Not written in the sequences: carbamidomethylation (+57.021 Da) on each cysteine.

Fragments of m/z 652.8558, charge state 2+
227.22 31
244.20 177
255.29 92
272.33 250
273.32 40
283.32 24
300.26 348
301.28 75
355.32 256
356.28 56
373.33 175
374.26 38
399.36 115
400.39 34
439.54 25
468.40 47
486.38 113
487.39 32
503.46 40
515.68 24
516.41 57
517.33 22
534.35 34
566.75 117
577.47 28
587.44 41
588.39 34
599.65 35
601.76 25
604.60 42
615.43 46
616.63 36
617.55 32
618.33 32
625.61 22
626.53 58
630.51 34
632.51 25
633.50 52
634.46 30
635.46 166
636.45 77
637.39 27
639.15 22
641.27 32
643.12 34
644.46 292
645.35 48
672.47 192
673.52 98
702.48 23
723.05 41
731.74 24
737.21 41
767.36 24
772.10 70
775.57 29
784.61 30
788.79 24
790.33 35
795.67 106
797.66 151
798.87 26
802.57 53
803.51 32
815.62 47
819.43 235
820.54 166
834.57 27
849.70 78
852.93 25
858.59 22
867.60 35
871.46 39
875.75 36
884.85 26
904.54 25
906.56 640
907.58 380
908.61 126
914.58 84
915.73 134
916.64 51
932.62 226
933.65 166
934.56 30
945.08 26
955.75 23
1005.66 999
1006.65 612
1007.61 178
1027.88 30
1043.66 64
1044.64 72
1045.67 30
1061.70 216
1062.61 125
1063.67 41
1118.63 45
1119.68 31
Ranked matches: {"WLVSFWLEPK": "99%"}
PTMs: none; Molecular formula: C67H93N13O14; Bond coverage: 6 of 9; Protein match: Ral GTPase-activating protein subunit alpha-1 (Ralgapa1, Q6GYP7); Taxon: Mus musculus
Ion assignments: 244.20 [y2], 373.33 [y3], 672.47 [y5], 906.56 [y7], 1005.66 [y8], 1118.63 [y9], 300.26 [b2], 399.36 [b3], 633.50 [b5], 932.62 [b7], 1061.70 [b8], 227.22 [y2-NH3], 355.32 [y3-H2O], 615.43 [b5-H2O], 914.58 [b7-H2O], 1043.66 [b8-H2O], 272.33 [a2], 486.38 [b4 or y4], 819.43 [b6 or y6], 374.26 [y3 iso1], 400.39 [b3 iso1], 673.52 [y5 iso1], 907.58 [y7 iso1], 933.65 [b7 iso1], 1006.65 [y8 iso1], 1062.61 [b8 iso1], 1119.68 [y9 iso1]

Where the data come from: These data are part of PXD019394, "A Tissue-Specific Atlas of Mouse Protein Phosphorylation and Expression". The sample was obtained from Mus musculus. Conditions of this sample: run type: fraction series; material: brain; extract: whole proteome, in-gel tryptic digest; fraction: 2. Proteins were cut into peptides with trypsin. Measured on LTQ Orbitrap (CID). MS2 resolution: low (0.5 m/z tolerance).